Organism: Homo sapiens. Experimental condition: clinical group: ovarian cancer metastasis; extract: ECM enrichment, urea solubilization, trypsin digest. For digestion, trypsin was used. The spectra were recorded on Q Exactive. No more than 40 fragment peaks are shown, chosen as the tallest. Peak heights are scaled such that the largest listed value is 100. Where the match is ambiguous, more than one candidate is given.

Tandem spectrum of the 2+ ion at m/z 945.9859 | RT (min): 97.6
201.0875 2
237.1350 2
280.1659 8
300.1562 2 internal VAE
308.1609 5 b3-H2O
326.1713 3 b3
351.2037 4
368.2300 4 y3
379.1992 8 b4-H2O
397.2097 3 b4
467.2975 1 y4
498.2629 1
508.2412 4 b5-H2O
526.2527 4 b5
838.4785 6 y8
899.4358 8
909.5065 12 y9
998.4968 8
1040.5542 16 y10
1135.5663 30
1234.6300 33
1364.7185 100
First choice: EPVAEPDIMATNGVVHVI
Chance of being right: 90%
Could also be: none found
PTMs: none
Chemical formula: C83H135N21O27S
Error: +0.8 ppm
Intensity explained: 26%
Cleavages seen: 8 of 17
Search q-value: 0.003
Source protein: Transforming growth factor-beta-induced protein ig-h3 (TGFBI, Q15582)
Protein's organism: Homo sapiens
Measured neutral mass: 1889.957 Da
Order not fixed by the main ion series: E1-V3, P6-I8, T11-V14, H16-I18